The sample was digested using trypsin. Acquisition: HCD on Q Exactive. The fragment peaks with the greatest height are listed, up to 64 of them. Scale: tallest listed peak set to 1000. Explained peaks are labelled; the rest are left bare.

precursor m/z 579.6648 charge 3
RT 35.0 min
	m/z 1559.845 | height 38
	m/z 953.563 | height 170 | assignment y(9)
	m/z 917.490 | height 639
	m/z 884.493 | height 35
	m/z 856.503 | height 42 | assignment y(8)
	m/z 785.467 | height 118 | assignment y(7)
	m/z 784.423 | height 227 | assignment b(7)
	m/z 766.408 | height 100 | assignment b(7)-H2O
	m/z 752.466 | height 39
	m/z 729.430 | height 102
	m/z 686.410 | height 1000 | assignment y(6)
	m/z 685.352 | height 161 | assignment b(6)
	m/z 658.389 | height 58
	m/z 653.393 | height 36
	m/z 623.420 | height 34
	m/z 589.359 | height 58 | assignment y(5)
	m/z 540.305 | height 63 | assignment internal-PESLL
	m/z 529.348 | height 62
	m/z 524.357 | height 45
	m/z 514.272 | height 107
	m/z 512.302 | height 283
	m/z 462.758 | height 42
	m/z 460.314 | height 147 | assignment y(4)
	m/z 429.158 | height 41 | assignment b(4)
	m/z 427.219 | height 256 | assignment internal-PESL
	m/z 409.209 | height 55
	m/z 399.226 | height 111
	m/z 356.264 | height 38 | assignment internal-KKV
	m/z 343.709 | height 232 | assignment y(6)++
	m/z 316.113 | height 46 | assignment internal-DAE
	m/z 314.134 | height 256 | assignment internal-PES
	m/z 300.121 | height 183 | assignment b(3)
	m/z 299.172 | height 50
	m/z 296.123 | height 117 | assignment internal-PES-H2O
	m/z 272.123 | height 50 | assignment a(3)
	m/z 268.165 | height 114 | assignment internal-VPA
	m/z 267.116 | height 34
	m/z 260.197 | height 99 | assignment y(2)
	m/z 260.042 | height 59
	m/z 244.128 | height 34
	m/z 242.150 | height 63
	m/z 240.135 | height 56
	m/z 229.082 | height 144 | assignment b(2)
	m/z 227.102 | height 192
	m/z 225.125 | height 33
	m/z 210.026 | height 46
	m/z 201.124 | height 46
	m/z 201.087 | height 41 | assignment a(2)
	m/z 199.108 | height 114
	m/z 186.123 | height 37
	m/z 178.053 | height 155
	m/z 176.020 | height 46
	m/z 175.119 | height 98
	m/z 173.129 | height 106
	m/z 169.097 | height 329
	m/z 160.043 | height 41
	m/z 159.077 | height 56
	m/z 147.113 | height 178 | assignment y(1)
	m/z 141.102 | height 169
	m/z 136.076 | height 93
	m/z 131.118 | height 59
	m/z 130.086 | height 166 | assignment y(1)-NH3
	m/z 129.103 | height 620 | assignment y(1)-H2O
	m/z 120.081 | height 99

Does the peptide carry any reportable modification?
Yes. To report: acetylation on the N-terminus.

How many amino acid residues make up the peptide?
A total of 16 residues.

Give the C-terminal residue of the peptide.
That is lysine (K).

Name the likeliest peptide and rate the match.
#1 (+42.01)-ADAEKKVPAVPESLLK | very high, 99%